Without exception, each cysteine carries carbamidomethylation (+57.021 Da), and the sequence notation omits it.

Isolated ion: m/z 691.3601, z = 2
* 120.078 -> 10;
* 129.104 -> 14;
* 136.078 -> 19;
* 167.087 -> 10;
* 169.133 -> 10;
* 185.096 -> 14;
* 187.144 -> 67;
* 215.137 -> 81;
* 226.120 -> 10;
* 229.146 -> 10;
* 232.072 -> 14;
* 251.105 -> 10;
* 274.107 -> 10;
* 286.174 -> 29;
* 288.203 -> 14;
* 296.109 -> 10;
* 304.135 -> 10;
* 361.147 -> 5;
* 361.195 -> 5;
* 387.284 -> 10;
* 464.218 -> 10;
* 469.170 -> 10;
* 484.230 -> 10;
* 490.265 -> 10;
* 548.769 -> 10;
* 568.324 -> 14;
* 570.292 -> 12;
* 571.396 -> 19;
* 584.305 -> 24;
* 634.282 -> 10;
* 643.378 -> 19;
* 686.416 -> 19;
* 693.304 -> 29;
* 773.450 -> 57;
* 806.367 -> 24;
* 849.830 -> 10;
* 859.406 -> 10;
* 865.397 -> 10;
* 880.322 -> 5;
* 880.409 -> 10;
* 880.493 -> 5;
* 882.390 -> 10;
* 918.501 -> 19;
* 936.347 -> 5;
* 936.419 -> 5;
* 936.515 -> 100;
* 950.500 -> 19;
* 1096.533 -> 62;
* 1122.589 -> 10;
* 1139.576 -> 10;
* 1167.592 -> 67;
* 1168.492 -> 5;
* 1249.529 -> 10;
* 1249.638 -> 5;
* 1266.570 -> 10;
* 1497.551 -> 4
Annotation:
936.515: y8
215.137: b2
187.144: a2
1167.592: y10
1096.533: y9
773.450: y7
286.174: b3
584.305: y10^2
136.078: immonium Y
571.396: y5
686.416: y6
918.501: y8-H2O
232.072: internal-AC
288.203: y2
548.769: y9^2
Sequences that fit:
1. TLACYSDAIVLR [secure]
PTMs: only the fixed ones; Theoretical neutral mass: 1380.7071 Da; Precursor mass error: -1.1 ppm; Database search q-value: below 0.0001; Residues whose order the peaks leave open: T1-L2, A8-V10, L11-R12

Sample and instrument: Schwanniomyces etchellsii was grown in freshwater-based (YPD) or seawater-based (SW-YPD) medium and sampled at different growth stages. Proteomes were compared to find molecular features behind its halotolerance. Sample details: organism: Schwanniomyces etchellsii; strain: CECT 11406; material: yeast cells. Cleaved with trypsin. Mass spectrometer used: TripleTOF 6600+.